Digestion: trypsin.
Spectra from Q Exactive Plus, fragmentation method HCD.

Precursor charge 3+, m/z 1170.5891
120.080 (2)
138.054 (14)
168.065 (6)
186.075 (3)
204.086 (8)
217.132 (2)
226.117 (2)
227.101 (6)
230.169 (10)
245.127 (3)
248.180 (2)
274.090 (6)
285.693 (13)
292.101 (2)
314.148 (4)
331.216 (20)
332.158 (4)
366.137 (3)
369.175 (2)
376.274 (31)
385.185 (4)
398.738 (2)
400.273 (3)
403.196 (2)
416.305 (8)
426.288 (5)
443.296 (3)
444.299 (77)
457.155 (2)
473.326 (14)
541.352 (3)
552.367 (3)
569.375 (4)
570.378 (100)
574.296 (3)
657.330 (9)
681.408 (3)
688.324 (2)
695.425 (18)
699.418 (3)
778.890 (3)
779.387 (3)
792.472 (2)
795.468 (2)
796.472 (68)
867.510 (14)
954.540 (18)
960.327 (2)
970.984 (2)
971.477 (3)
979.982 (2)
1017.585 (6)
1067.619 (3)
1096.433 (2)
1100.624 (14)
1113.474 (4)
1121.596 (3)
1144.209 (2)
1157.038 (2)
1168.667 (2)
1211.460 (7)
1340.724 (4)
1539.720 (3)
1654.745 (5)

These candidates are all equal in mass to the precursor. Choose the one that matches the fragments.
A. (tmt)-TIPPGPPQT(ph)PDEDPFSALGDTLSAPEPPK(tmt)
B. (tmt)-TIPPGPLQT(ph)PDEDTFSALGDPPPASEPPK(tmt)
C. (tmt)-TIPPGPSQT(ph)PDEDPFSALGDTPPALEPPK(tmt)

A fits best. Series b and y, matched ions: 20 for A, 11 for B and 10 for C.

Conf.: secure
Ion assignments: Imm-F 120.080, internal PF-CO 217.132, internal PQ 226.117, internal PE 227.101, tag ion 230.169, internal PF 245.127, y3++ 285.693, internal PFS-H2O 314.148, b1+ 331.216, internal PFS 332.158, y1+ 376.274, y5++ 398.738, internal PFSA 403.196, a2+ 416.305, b2-H2O+ 426.288, b2+ 444.299, internal PDED 457.155, y2+ 473.326, b3+ 541.352, y3-H2O+ 552.367, y3+ 570.378, internal PPGPPQ 574.296, y4-H2O+ 681.408, b5+ 695.425, y4+ 699.418, b6+ 792.472, y5+ 796.472, y6+ 867.510, y7+ 954.540, b8+ 1017.585, y8+ 1067.619, b9-H3PO4+ 1100.624, y9+ 1168.667, y11+ 1340.724, b12+ 1539.720, b13+ 1654.745